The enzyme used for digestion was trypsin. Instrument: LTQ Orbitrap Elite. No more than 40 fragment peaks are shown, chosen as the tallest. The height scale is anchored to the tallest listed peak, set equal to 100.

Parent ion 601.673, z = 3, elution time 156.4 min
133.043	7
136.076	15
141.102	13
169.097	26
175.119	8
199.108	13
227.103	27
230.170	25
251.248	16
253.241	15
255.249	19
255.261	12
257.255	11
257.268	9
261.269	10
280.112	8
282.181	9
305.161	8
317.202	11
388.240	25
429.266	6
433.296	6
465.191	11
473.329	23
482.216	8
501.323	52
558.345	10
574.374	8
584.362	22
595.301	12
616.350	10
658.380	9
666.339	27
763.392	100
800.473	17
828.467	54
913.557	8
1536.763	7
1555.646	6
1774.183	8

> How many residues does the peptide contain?
14 amino acid residues.

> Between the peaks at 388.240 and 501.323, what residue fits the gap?
The gap amounts to 113.083; the matching residue is leucine or isoleucine (L/I) at residue mass 113.084.

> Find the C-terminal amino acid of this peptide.
Arginine, i.e. R.

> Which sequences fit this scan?
[TMT6plex]-SALTPELVPALC[Carbamidomethyl]FR
P(correct): 99%

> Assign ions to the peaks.
133.043 (C(cam) immonium), 141.102 (int(PA-CO)), 169.097 (int(PA)), 175.119 (y(1)), 199.108 (int(TP)), 227.103 (int(PE)), 230.170 (intact tag), 282.181 (int(PAL)), 305.161 (y(2)-NH3), 317.202 (b(1)), 388.240 (b(2)), 465.191 (y(3)-NH3), 473.329 (a(3)), 482.216 (y(3)), 501.323 (b(3)), 584.362 (b(4)-H2O), 595.301 (y(4)), 666.339 (y(5)), 763.392 (y(6)), 800.473 (a(6)), 828.467 (b(6))

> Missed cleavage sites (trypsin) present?
No site was missed.

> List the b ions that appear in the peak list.
b1, b2, b3 and b6.